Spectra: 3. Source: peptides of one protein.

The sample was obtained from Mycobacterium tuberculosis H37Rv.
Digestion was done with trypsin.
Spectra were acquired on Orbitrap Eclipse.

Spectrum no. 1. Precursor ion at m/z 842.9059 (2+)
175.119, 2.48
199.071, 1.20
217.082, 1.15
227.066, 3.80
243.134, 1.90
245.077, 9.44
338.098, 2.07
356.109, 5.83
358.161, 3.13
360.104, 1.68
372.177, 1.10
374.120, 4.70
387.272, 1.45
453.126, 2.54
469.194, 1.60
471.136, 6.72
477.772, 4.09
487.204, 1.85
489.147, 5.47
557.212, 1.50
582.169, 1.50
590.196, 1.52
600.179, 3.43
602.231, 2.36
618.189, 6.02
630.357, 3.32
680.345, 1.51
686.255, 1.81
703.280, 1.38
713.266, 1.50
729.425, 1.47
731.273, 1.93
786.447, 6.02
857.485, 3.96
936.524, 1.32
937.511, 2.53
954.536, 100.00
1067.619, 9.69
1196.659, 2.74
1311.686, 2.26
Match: EDEDELPAGVNELVR
Confidence: 0.99
Labelled peaks:
175.119, 2.48 <y1>
199.071, 1.20 <n/a>
217.082, 1.15 <a2>
227.066, 3.80 <b2-18>
243.134, 1.90 <int(EL)>
245.077, 9.44 <b2>
338.098, 2.07 <n/a>
356.109, 5.83 <b3-18>
358.161, 3.13 <int(DEL)>
360.104, 1.68 <int(DED)>
372.177, 1.10 <n/a>
374.120, 4.70 <b3>
387.272, 1.45 <y3>
453.126, 2.54 <n/a>
469.194, 1.60 <n/a>
471.136, 6.72 <b4-18>
477.772, 4.09 <y9^2+>
487.204, 1.85 <int(EDEL)>
489.147, 5.47 <b4>
557.212, 1.50 <n/a>
582.169, 1.50 <n/a>
590.196, 1.52 <a5>
600.179, 3.43 <b5-18>
602.231, 2.36 <n/a>
618.189, 6.02 <b5>
630.357, 3.32 <y5>
680.345, 1.51 <n/a>
686.255, 1.81 <n/a>
703.280, 1.38 <a6>
713.266, 1.50 <b6-18>
729.425, 1.47 <y6>
731.273, 1.93 <b6>
786.447, 6.02 <y7>
857.485, 3.96 <y8>
936.524, 1.32 <y9-18>
937.511, 2.53 <y9-17>
954.536, 100.00 <y9>
1067.619, 9.69 <y10>
1196.659, 2.74 <y11>
1311.686, 2.26 <y12>

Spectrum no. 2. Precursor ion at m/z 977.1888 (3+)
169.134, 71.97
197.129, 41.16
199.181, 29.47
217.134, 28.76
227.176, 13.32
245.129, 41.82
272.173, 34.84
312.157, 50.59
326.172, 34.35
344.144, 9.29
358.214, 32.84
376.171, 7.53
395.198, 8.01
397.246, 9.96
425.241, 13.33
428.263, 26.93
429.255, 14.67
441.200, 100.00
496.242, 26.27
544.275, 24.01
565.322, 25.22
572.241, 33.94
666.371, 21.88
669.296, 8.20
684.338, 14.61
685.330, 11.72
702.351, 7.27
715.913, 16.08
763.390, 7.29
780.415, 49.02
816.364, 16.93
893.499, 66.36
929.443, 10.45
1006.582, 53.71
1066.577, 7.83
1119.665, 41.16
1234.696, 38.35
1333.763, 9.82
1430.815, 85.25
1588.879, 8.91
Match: ILPVEDMPFLADGTPVDIILNTHGVPR
Confidence: 0.99
Labelled peaks:
169.134, 71.97 <int(PV-28)>
197.129, 41.16 <int(PV)>
199.181, 29.47 <a2>
217.134, 28.76 <int(PF-28)>
227.176, 13.32 <b2>
245.129, 41.82 <int(PF)>
272.173, 34.84 <y2>
312.157, 50.59 <int(PVD)>
326.172, 34.35 <int(PVE)>
344.144, 9.29 <int(VED)>
358.214, 32.84 <int(PFL)>
376.171, 7.53 <int(MPF)>
395.198, 8.01 <n/a>
397.246, 9.96 <n/a>
425.241, 13.33 <int(PVDI)>
428.263, 26.93 <y4>
429.255, 14.67 <n/a>
441.200, 100.00 <int(PVED)>
496.242, 26.27 <n/a>
544.275, 24.01 <int(PFLAD)>
565.322, 25.22 <y5>
572.241, 33.94 <int(PVEDM)>
666.371, 21.88 <y6>
669.296, 8.20 <int(PVEDMP)>
684.338, 14.61 <n/a>
685.330, 11.72 <n/a>
702.351, 7.27 <n/a>
715.913, 16.08 <y13^2+>
763.390, 7.29 <y7-17>
780.415, 49.02 <y7>
816.364, 16.93 <n/a>
893.499, 66.36 <y8>
929.443, 10.45 <n/a>
1006.582, 53.71 <y9>
1066.577, 7.83 <y20^2+>
1119.665, 41.16 <y10>
1234.696, 38.35 <y11>
1333.763, 9.82 <y12>
1430.815, 85.25 <y13>
1588.879, 8.91 <y15>

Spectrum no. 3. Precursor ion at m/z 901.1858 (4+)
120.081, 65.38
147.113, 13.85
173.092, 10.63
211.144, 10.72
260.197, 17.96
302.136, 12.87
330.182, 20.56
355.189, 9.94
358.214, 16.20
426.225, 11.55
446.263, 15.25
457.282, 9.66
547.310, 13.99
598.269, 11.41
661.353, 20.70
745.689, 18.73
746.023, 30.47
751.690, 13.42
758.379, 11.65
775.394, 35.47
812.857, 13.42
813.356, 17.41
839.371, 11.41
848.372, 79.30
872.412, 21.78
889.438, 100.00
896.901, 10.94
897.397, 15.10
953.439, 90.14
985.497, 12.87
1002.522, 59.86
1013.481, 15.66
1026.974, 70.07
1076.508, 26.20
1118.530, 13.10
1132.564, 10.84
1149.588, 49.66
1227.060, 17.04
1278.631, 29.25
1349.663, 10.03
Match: APVDEC[Carbamidomethyl]KDKDMTYAAPLFVTAEFINNNTGEIK
Confidence: 0.99
Labelled peaks:
120.081, 65.38 <imm. F>
147.113, 13.85 <y1>
173.092, 10.63 <int(TA)>
211.144, 10.72 <int(PL)>
260.197, 17.96 <y2>
302.136, 12.87 <int(TAE)>
330.182, 20.56 <n/a>
355.189, 9.94 <n/a>
358.214, 16.20 <int(PLF)>
426.225, 11.55 <n/a>
446.263, 15.25 <y4>
457.282, 9.66 <int(PLFV)>
547.310, 13.99 <y5>
598.269, 11.41 <b16^3+>
661.353, 20.70 <y6>
745.689, 18.73 <n/a>
746.023, 30.47 <n/a>
751.690, 13.42 <b20^3+>
758.379, 11.65 <n/a>
775.394, 35.47 <y7>
812.857, 13.42 <b14^2+>
813.356, 17.41 <b14^2+ 13C>
839.371, 11.41 <b15-18^2+>
848.372, 79.30 <b15^2+>
872.412, 21.78 <y8-17>
889.438, 100.00 <y8>
896.901, 10.94 <b16^2+>
897.397, 15.10 <b16^2+ 13C>
953.439, 90.14 <b17^2+>
985.497, 12.87 <y9-17>
1002.522, 59.86 <y9>
1013.481, 15.66 <n/a>
1026.974, 70.07 <b18^2+>
1076.508, 26.20 <b19^2+>
1118.530, 13.10 <b20-17^2+>
1132.564, 10.84 <y10-17>
1149.588, 49.66 <y10>
1227.060, 17.04 <b22^2+>
1278.631, 29.25 <y11>
1349.663, 10.03 <y12>

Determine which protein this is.
DNA-directed RNA polymerase subunit beta (rpoB, P9WGY9).

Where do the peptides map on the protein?
APVDECKDKDMTYAAPLFVTAEFINNNTGEIK (117-148), EDEDELPAGVNELVR (856-870), ILPVEDMPFLADGTPVDIILNTHGVPR (898-924).

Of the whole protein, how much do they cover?
74 of 1178 residues; coverage 6%.